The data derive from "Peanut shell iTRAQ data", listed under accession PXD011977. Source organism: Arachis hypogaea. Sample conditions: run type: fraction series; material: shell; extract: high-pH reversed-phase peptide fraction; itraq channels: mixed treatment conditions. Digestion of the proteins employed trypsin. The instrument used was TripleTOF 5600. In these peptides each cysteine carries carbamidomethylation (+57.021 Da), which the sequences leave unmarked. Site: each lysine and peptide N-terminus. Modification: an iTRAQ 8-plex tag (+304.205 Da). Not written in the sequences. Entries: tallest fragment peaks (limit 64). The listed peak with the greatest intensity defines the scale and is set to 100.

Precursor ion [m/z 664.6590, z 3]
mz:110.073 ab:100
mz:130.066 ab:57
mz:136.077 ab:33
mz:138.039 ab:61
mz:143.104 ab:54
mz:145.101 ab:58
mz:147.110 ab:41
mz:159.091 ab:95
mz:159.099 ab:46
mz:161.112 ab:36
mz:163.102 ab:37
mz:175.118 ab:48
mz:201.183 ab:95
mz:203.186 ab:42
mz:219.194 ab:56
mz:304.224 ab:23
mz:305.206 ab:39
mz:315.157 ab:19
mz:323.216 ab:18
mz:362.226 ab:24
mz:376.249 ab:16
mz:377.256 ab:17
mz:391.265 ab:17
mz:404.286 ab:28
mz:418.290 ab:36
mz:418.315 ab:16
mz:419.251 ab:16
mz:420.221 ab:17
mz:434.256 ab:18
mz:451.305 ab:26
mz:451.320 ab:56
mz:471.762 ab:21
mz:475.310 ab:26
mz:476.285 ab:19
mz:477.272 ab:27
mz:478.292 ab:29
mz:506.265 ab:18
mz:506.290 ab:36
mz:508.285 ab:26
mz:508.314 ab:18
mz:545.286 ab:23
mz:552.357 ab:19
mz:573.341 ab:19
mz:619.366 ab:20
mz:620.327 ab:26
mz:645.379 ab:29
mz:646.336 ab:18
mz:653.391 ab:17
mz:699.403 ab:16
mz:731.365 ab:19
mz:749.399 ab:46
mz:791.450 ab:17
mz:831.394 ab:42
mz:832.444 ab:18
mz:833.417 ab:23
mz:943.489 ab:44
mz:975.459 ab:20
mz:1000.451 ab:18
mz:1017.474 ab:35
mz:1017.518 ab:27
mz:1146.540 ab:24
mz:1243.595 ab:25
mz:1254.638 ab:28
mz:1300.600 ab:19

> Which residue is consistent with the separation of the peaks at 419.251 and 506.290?
The two peaks differ by 87.039; this matches serine (S), residue mass 87.032.

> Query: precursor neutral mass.
Multiplying (m/z − 1.00728) by 3 gives a neutral mass of 1990.955 Da.

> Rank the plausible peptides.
{"NSWGPEWGEHGYIR": "99%"}

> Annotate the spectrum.
imm(H) (110.073), imm(Y) (136.077), imm(W) (159.091), y1 (175.118), a1 (391.265), b1 (419.251), a2 (478.292), b2 (506.290), y4 (508.285), b4-H2O (731.365), b4 (749.399), y7 (831.394), y8-NH3 (1000.451), y8 (1017.474), y9 (1146.540), y10 (1243.595), y11 (1300.600)

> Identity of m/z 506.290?
m/z 506.290 is b2: the first 2 residues (NS), charge 1+.